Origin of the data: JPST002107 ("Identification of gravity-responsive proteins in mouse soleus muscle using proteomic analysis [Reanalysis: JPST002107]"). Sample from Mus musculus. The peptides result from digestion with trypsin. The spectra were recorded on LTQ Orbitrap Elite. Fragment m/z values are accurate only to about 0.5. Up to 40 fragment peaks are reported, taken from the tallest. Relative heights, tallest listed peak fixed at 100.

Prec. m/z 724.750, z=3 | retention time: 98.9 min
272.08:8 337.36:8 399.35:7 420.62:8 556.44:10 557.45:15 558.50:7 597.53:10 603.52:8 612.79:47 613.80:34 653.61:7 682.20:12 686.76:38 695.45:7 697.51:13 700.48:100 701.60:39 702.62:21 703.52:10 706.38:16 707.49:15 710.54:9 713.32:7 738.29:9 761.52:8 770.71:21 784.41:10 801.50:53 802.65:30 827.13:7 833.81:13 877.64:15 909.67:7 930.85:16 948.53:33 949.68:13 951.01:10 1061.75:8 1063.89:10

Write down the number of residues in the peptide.
Residue count: 19.

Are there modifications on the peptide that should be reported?
Nope.

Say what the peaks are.
mz,ion
272.08,y2
556.44,b10(2+)
603.52,y5
612.79,b11(2+)
686.76,b12(2+)
695.45,b6-NH3
700.48,y6
701.60,y6 M+1
784.41,y7-NH3
801.50,y7
802.65,y7 M+1
877.64,b16(2+)
909.67,b8-H2O
948.53,y8
949.68,y8 M+1
951.01,b17(2+)
1061.75,y9

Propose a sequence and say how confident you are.
1. LKHSFVQSLALFTPALFPR (confident)

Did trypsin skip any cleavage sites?
1 missed: after K2.

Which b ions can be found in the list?
b10, b11, b12, b16 and b17.

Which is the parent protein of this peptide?
Angiotensinogen (Agt, P11859), residues 209 to 227.